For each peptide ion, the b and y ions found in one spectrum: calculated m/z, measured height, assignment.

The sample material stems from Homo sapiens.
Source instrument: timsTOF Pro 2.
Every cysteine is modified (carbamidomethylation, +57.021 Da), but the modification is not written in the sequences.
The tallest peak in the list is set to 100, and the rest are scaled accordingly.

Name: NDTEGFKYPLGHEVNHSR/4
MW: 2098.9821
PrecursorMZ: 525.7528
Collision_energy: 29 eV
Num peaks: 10
262.1510 89 y2
468.2257 89 y8(2+)
573.2941 100 y10(2+)
612.3212 73 y5
654.8258 60 y11(2+)
718.8733 55 y12(2+)
741.3638 72 y6
935.4442 61 y8
955.4156 80 b8
1145.5811 46 y10

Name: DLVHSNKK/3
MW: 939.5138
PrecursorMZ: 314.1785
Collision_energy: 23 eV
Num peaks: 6
275.2078 92 y2
356.7086 100 y6(2+)
389.2507 42 y3
413.2507 50 y7(2+)
476.2827 6 y4
613.3416 78 y5

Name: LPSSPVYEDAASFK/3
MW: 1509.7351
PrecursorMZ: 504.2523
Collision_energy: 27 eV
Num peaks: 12
452.2504 73 y4
482.2609 79 b5
523.2875 58 y5
563.7744 100 y10(2+)
581.3293 57 b6
638.3144 63 y6
744.3926 58 b7
767.3570 41 y7
930.4203 49 y8
988.4622 50 b9
1029.4888 63 y9
1126.5415 66 y10

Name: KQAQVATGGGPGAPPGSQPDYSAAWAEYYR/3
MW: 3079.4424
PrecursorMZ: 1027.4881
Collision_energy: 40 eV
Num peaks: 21
328.1979 77 b3
456.2565 8 b4
555.3250 28 b5
562.2964 71 b13(2+)
630.2882 66 y4
659.3491 52 b15(2+)
701.3253 67 y5
727.4097 26 b7
731.3759 77 b17(2+)
746.3306 93 y12(2+)
795.4052 74 b18(2+)
841.4526 44 b9
898.4741 24 b10
930.9130 46 y16(2+)
958.4418 54 y7
979.4394 100 y17(2+)
982.9767 76 b21(2+)
995.5269 67 b11
1123.5854 46 b13
1149.0165 71 y22(2+)
1491.6539 26 y12

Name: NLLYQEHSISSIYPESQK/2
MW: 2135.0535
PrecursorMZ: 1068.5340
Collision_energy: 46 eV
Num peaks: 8
362.2034 47 y3
588.2988 100 y5
751.3621 47 y6
761.3828 24 b6
898.4418 33 b7
985.4738 42 b8
1038.5103 33 y9
1185.5898 31 b10

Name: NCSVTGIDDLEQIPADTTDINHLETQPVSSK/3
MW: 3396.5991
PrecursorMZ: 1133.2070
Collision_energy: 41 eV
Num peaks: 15
275.0808 74 b2
362.1129 89 b3
517.2980 36 y5
620.3200 100 y11(2+)
645.3566 67 y6
676.8621 84 y12(2+)
732.3345 33 b7
962.3884 61 b9
976.9816 70 y18(2+)
1075.4724 60 b10
1097.5530 61 y20(2+)
1205.5450 28 b22(2+)
1218.6163 22 y22(2+)
1333.6432 73 y24(2+)
1445.6577 15 b13

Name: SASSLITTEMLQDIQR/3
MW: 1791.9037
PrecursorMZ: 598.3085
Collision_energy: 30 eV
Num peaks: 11
446.2245 56 b5
531.2885 60 y4
567.2846 93 y9(2+)
617.8085 100 y10(2+)
659.3471 76 y5
660.3563 70 b7
772.4312 52 y6
890.4465 57 b9
903.4717 81 y7
1021.4871 49 b10
1032.5143 47 y8

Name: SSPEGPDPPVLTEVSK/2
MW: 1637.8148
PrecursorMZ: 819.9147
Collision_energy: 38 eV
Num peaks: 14
333.2133 45 y3
401.1667 59 b4
458.1881 74 b5
462.2558 58 y4
555.2409 57 b6
563.3035 35 y5
670.2679 100 b7
676.3876 55 y6
775.4560 49 y7
872.5088 45 y8
963.4418 11 b10
969.5615 51 y9
1181.6412 53 y11
1238.6627 36 y12